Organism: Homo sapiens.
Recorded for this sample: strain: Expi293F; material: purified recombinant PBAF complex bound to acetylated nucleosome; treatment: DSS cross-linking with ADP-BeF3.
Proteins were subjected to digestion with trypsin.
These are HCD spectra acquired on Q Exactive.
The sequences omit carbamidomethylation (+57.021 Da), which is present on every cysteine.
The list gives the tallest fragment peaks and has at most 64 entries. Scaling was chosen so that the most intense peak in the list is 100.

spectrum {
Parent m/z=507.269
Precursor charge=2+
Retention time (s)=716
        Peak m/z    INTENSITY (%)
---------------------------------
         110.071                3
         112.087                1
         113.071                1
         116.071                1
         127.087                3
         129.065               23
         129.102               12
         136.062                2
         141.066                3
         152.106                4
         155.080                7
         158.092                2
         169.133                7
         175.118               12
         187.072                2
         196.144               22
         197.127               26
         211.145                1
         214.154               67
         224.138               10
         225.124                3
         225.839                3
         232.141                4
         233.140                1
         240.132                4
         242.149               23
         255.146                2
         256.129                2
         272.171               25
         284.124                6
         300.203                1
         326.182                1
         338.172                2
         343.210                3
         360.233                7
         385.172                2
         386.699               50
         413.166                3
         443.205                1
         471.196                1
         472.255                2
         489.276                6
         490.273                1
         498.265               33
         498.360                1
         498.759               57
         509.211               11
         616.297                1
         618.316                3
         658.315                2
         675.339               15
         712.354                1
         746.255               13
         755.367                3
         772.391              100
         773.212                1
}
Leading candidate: QIPGEEKGR
ID confidence: secure, 99%
Theoretical neutral mass: 1012.5302 Da; Observed mass: 1012.523 Da; Order taken from the database: Q1-I2
Fragment annotation: 175.12 -> y1; 232.14 -> y2; 360.23 -> y3; 489.28 -> y4; 618.32 -> y5; 675.34 -> y6; 338.17 -> y6 2+; 772.39 -> y7; 386.70 -> y7 2+; 242.15 -> b2; 158.09 -> y1-NH3; 343.21 -> y3-NH3; 658.32 -> y6-NH3; 755.37 -> y7-NH3; 224.14 -> b2-H2O; 225.12 -> b2-NH3; 214.15 -> a2; 498.27 -> parent-H2O 2+; 498.76 -> parent-NH3 2+; 127.09 -> int PG-CO; 155.08 -> int PG; 187.07 -> int GE; 211.15 -> int IP; 284.12 -> int PGE; 413.17 -> int PGEE; 112.09 -> immonium R-NH3